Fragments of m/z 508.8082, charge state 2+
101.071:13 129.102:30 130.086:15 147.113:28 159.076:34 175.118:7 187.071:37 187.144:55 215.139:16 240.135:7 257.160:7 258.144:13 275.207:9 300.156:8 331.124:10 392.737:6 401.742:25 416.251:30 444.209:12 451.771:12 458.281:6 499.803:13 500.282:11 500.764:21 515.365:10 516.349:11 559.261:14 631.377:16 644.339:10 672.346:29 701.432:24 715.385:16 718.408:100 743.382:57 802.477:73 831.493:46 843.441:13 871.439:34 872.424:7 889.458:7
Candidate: TLTGEIVKR
Conf.: 99%
Mods: none
Elemental formula: C44H81N13O14
Calculated monoisotopic mass: 1015.6026 Da
Protein match: DNA topoisomerase (Amuc_0898, B2UQJ6)
Protein positions: 609-617
Precursor neutral mass: 1015.602 Da
Stretches of unproven order: G4-E5, I6-K8
Identified fragments:
m/z 175.118: y1
m/z 187.144: a2
m/z 215.139: b2
m/z 300.156: int. GEI
m/z 392.737: y7-H2O++
m/z 401.742: y7++
m/z 458.281: y8++
m/z 499.803: p-H2O++
m/z 515.365: y4
m/z 701.432: y6
m/z 802.477: y7

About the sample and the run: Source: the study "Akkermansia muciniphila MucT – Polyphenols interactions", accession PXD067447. Species: Akkermansia muciniphila ATCC BAA-835. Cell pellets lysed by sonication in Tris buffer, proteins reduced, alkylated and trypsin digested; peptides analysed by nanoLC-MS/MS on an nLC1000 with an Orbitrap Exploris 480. Enzymatic digestion was performed using trypsin. Acquired on Orbitrap Exploris 480 with HCD.